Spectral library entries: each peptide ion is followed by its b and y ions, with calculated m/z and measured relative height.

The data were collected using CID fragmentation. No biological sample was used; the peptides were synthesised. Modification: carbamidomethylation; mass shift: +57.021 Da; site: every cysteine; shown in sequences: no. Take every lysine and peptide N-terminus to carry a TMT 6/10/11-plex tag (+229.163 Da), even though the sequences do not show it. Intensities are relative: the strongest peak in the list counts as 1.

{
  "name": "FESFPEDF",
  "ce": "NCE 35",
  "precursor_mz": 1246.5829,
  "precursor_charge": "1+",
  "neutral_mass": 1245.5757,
  "Mz": [377.24,506.28,507.21,593.31,654.28,740.38,741.31,837.43,966.48,1081.50],
  "I": [0.03,0.19,0.03,0.25,0.01,0.54,0.01,0.03,0.15,1.00],
  "assignment": ["b1","b2","y4","b3","y5","b4","y6","b5","b6","b7"]
}

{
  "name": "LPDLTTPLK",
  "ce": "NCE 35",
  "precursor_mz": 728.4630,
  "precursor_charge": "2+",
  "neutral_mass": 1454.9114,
  "Mz": [343.25,344.23,376.28,489.36,555.33,557.34,586.41,668.42,687.46,769.47,788.51,870.51,901.59,1016.62,1080.65,1113.67],
  "I": [0.55,0.11,0.17,0.02,0.73,0.06,0.53,0.10,0.17,0.08,0.14,0.12,0.76,0.03,0.06,1.00],
  "assignment": ["b1","y4^2","y1","y2","b3","y8^2","y3","b4","y4","b5","y5","b6","y6","y7","b8","y8"]
}

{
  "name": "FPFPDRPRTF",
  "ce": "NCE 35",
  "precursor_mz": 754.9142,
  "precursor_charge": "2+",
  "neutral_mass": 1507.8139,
  "Mz": [338.70,377.24,423.24,474.29,495.27,520.29,543.80,566.80,621.36,672.37,676.39,718.41,833.44,888.47,989.54,1035.54,1086.59,1132.59],
  "I": [0.01,0.30,0.03,0.02,0.03,0.15,0.07,0.06,0.26,0.60,0.92,0.03,1.00,0.05,0.09,0.01,0.01,0.17],
  "assignment": ["y5^2","b1","y3","b2","b6^2","y4","b7^2","y9^2","b3","b9^2","y5","b4","b5","y7","b6","y8","b7","y9"]
}

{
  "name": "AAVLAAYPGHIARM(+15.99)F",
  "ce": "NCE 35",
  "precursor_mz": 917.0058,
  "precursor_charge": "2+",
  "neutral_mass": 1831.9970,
  "Mz": [301.21,313.12,372.24,424.22,469.22,471.31,472.74,540.26,554.27,584.40,589.79,590.84,625.31,647.38,653.34,655.43,681.85,682.90,726.47,731.39,760.95,766.91,790.40,834.47,847.42,889.53,944.48,986.59,1043.61,1107.54,1178.58,1180.67,1249.61,1293.75,1362.70,1364.79,1461.77,1532.80],
  "I": [0.12,0.01,0.23,0.02,0.01,0.36,0.02,0.05,0.02,0.40,0.05,0.07,0.02,0.09,0.09,0.42,0.04,0.06,0.57,0.06,0.16,0.06,0.11,0.65,0.08,1.00,0.43,0.03,0.11,0.17,0.21,0.11,0.15,0.08,0.15,0.06,0.03,0.04],
  "assignment": ["b1","y2","b2","y7^2","y3","b3","y8^2","y4","y9^2","b4","y10^2","b10^2","y11^2","b11^2","y5","b5","y12^2","b12^2","b6","y13^2","b13^2","y14^2","y6","b14^2","y7","b7","y8","b8","b9","y9","y10","b10","y11","b11","y12","b12","y13","y14"]
}

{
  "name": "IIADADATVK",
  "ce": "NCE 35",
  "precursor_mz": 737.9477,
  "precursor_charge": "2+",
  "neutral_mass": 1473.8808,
  "Mz": [343.25,376.28,456.34,474.76,475.34,527.38,576.39,642.40,647.43,713.44,762.46,828.47,833.49,899.50,948.52,1000.55,1019.56,1099.62,1132.64],
  "I": [0.36,0.34,0.30,0.03,0.16,0.20,0.16,0.95,1.00,0.13,0.16,0.85,0.78,0.13,0.25,0.14,0.42,0.08,0.55],
  "assignment": ["b1","y1","b2","y7^2","y2","b3","y3","b4","y4","b5","y5","b6","y6","b7","y7","b8","y8","b9","y9"]
}

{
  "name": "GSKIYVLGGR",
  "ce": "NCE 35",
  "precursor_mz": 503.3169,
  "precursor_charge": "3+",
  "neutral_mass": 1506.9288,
  "Mz": [175.12,287.19,289.16,366.24,374.22,389.23,402.25,422.79,553.85,567.86,610.39,611.38,638.91,664.38,667.42,777.46],
  "I": [0.08,0.02,0.05,0.18,0.03,0.01,0.10,0.46,1.00,0.09,0.65,0.20,0.39,0.12,0.62,0.04],
  "assignment": ["y1","b1","y3","b3^2","b2","y7^2","y4","b4^2","b6^2","y8^2","b7^2","y9^2","b8^2","y6","b9^2","y7"]
}

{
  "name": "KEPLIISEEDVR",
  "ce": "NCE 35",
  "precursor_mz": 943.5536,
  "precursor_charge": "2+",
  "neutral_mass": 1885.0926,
  "Mz": [274.19,389.21,518.26,576.89,585.82,587.43,620.41,647.30,650.34,684.93,716.47,734.33,749.45,806.96,813.52,847.42,856.50,926.61,960.50,1039.69,1073.58,1152.78,1170.64,1239.81,1299.68,1368.85,1497.89,1612.92,1711.99],
  "I": [0.28,0.05,0.08,0.11,0.01,0.35,0.05,0.03,0.03,0.06,0.49,0.10,0.07,0.34,0.03,0.15,0.11,0.19,0.08,0.23,0.02,0.22,0.62,0.04,0.20,0.14,0.08,1.00,0.10],
  "assignment": ["y2","y3","y4","b6^2","y10^2","b1","b7^2","y5","y11^2","b8^2","b2","y6","b9^2","b10^2","b3","y7","b11^2","b4","y8","b5","y9","b6","y10","b7","y11","b8","b9","b10","b11"]
}

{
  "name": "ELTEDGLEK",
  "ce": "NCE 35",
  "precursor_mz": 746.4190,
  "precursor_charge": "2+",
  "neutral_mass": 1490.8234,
  "Mz": [359.21,376.28,472.30,505.32,573.34,618.40,675.42,702.39,790.45,817.41,874.44,919.49,987.52,1020.54,1116.56,1133.63],
  "I": [0.20,0.20,0.12,0.10,0.09,0.04,1.00,0.16,0.17,0.96,0.06,0.10,0.10,0.20,0.18,0.19],
  "assignment": ["b1","y1","b2","y2","b3","y3","y4","b4","y5","b5","b6","y6","b7","y7","b8","y8"]
}

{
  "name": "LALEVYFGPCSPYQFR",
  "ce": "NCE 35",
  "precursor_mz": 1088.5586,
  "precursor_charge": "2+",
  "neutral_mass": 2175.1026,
  "Mz": [322.19,343.25,414.29,450.25,527.38,556.25,613.31,629.79,656.42,710.36,711.32,755.49,760.85,797.39,825.37,917.44,918.55,957.42,1054.48,1065.62,1111.50,1122.64,1219.69,1258.57,1379.72,1421.63,1466.76,1520.70,1563.81,1649.74,1726.87,1762.83,1833.86,1854.93],
  "I": [0.01,0.16,0.36,0.02,0.30,0.10,0.03,0.07,1.00,0.31,0.14,0.78,0.02,0.16,0.05,0.08,0.73,0.83,0.60,0.67,0.86,0.36,0.02,0.78,0.06,0.83,0.16,0.42,0.01,0.32,0.03,0.17,0.26,0.03],
  "assignment": ["y2","b1","b2","y3","b3","y9^2","y4","y10^2","b4","y5","y11^2","b5","y12^2","y6","y13^2","y15^2","b6","y7","y8","b7","y9","b8","b9","y10","b10","y11","b11","y12","b12","y13","b13","y14","y15","b14"]
}

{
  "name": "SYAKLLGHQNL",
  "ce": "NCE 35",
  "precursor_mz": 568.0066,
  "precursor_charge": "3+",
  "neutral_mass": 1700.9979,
  "Mz": [374.20,454.78,480.27,511.26,551.30,576.36,596.38,664.91,728.94],
  "I": [0.03,0.08,0.08,0.46,0.05,0.05,0.43,1.00,0.24],
  "assignment": ["y3","b4^2","b2","y4","b3","y8^2","b7^2","b8^2","b9^2"]
}

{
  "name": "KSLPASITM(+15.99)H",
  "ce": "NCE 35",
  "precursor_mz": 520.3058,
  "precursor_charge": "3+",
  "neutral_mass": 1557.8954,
  "Mz": [156.08,337.73,394.28,404.16,442.80,478.32,486.74,578.38,587.43,604.28,628.90,675.31,702.42,772.37,787.54,885.45],
  "I": [0.19,0.12,0.35,0.08,0.15,0.19,0.12,0.38,0.04,0.08,1.00,0.04,0.96,0.12,0.04,0.04],
  "assignment": ["y1","b2^2","b3^2","y3","b4^2","b5^2","y9^2","b7^2","b1","y5","b8^2","y6","b9^2","y7","b3","y8"]
}

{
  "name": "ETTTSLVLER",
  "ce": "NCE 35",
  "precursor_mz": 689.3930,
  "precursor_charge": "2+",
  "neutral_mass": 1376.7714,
  "Mz": [304.16,358.72,359.21,417.25,459.77,460.26,516.31,561.31,629.40,662.36,716.43,749.39,817.48,862.47,918.53,961.54,1019.57,1074.62,1203.67],
  "I": [0.06,0.06,0.67,0.11,0.22,0.28,0.17,0.17,0.28,0.72,0.22,0.39,0.28,0.72,0.50,0.94,0.89,0.44,1.00],
  "assignment": ["y2","y6^2","b1","y3","y8^2","b2","y4","b3","y5","b4","y6","b5","y7","b6","y8","b7","y9","b8","b9"]
}

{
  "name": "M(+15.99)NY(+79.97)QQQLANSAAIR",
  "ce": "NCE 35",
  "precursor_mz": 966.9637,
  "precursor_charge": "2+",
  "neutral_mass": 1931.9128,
  "Mz": [288.20,359.24,377.21,430.28,472.27,491.25,517.31,536.30,600.33,631.35,702.39,721.84,734.28,778.86,815.47,862.34,943.53,990.40,1071.59,1118.45,1199.65,1231.54,1302.58,1416.62,1442.68,1503.65,1556.72,1574.69,1645.72,1758.81],
  "I": [0.06,0.25,0.13,0.15,0.02,0.04,0.30,0.02,0.01,0.45,1.00,0.05,0.11,0.09,0.57,0.22,0.65,0.20,0.34,0.31,0.17,0.52,0.38,0.21,0.17,0.07,0.53,0.06,0.11,0.38],
  "assignment": ["y2","y3","b1","y4","y9^2","b2","y5","y10^2","y11^2","y6","y7","y12^2","b3","y13^2","y8","b4","y9","b5","y10","b6","y11","b7","b8","b9","y12","b10","y13","b11","b12","b13"]
}

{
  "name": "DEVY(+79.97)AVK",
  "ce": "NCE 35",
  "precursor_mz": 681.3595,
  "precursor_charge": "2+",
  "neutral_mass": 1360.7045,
  "Mz": [345.20,376.28,444.74,474.24,475.34,509.26,546.38,573.31,789.41,816.34,887.37,888.48,986.44,1017.52],
  "I": [1.00,0.86,0.04,0.71,0.35,0.02,0.24,0.31,0.38,0.19,0.30,0.68,0.58,0.19],
  "assignment": ["b1","y1","y5^2","b2","y2","y6^2","y3","b3","y4","b4","b5","y5","b6","y6"]
}